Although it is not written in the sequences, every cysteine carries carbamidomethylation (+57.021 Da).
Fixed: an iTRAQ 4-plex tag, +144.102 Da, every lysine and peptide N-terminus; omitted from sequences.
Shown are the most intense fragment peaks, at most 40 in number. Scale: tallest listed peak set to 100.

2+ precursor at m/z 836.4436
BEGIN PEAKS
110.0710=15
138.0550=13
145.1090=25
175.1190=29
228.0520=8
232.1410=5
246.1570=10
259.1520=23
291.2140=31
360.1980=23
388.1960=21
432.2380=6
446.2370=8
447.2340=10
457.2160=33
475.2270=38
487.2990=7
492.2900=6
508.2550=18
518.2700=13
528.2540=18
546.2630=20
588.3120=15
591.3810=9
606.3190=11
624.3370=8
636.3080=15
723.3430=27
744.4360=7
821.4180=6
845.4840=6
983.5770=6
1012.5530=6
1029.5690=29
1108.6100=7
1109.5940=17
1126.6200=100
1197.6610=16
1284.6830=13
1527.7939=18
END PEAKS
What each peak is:
y1 175.1190
y6 744.4360
y7 845.4840
y9 1029.5690
y10 1126.6200
y11 1197.6610
y12 1284.6830
b1 259.1520
b2 388.1960
b3 475.2270
b4 546.2630
y10-18 1108.6100
y10-17 1109.5940
b3-18 457.2160
b4-18 528.2540
b6-17 723.3430
a2 360.1980
a3 447.2340
a4 518.2700
internal PPSTLQ 624.3370
intact tag 145.1090
Ranking:
#1 NESAPPSTLQSQIR	0.99
PTMs: only the fixed ones
Monoisotopic mass: 1670.8709 Da
Share of listed intensity explained: 69%
Backbone bonds with an ion: 8 of 13
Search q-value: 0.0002
Protein: Spermatogenesis associated 31 subfamily E member 1 (Spata31e1, A0A1Y7VN40)
Location: 864-877
Protein's organism: Mus musculus
Residues whose order the peaks leave open: P6-S7, L9-I13

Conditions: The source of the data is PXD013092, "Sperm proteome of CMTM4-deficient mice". Origin (species): Mus musculus. Sample conditions: material: sperm; itraq mix: Cmtm4 knockout and wild type. Digestion was done with trypsin. Spectrometer: Q Exactive.